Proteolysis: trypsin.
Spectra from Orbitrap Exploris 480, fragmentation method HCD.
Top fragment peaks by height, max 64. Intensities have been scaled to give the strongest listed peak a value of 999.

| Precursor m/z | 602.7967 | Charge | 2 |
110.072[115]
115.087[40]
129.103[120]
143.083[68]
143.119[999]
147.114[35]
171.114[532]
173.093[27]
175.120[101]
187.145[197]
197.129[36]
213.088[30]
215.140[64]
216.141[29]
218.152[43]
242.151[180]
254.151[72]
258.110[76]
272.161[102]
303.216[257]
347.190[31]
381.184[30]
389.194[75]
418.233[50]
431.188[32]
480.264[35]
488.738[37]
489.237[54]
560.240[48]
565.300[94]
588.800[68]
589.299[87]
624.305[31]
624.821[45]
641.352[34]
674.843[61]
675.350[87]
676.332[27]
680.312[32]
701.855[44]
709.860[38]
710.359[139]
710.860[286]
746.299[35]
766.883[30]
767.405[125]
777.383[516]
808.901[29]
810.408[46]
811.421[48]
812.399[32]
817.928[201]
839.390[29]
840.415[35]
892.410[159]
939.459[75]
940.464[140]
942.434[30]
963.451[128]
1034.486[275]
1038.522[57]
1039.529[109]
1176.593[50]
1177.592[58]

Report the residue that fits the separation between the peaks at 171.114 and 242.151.
The residue matching the gap of 71.037 is alanine (A), residue mass 71.037.

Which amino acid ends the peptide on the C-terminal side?
Lysine, K.

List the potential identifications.
AVAADPDFAEAK
Confidence: 90%
Runners-up: none

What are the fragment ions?
  115.087 int AA-CO
  129.103 y1-H2O
  143.083 int AA
  143.119 a2
  147.114 y1
  171.114 b2
  213.088 int DP
  218.152 y2
  242.151 b3
  258.110 int AAD
  347.190 y3
  389.194 y7 2+
  418.233 y4
  560.240 int PDFAE
  565.300 y5
  777.383 y7
  892.410 y8
  963.451 y9
  1034.486 y10

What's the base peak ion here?
Peak at m/z 143.119, assigned a2: the first 2 residues (AV), charge 1+, minus CO.

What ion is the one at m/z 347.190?
m/z: 347.190 | Ion: y3 | Description: the last 3 residues (EAK), charge 1+

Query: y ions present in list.
y1, y2, y3, y4, y5, y7, y8, y9 and y10.